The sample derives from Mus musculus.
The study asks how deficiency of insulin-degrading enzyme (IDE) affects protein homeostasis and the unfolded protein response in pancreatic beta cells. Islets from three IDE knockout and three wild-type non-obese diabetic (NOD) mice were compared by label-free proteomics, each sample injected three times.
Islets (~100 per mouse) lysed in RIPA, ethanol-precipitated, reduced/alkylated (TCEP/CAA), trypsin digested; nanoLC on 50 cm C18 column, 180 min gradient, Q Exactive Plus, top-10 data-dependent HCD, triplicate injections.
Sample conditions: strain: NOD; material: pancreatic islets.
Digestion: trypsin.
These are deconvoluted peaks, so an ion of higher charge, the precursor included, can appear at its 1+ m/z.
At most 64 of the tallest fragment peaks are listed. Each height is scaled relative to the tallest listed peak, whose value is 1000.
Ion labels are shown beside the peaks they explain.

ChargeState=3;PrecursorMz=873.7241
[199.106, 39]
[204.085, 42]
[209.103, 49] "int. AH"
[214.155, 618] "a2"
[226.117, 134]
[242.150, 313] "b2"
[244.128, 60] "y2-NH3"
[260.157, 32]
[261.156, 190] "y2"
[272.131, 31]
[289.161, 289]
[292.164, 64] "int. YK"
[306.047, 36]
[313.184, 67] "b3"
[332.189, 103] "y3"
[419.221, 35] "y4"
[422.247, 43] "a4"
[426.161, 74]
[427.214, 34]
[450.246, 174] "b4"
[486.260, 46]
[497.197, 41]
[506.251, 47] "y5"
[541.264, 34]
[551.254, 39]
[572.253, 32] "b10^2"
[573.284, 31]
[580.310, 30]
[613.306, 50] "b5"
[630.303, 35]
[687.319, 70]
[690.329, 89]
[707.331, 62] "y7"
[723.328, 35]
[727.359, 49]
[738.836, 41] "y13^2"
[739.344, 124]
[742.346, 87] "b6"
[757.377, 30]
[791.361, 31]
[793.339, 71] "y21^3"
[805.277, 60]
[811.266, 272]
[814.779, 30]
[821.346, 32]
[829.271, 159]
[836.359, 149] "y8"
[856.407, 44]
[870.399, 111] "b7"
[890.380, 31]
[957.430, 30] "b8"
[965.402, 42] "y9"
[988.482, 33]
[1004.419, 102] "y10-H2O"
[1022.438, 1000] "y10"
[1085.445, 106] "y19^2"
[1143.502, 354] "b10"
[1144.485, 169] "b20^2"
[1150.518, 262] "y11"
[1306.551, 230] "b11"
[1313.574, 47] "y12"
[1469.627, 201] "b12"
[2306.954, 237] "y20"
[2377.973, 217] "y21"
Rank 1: (cam)-AIAHYEQSADYYKGEESNSSANK (likely, 70%)
Precursor neutral mass: 2618.150 Da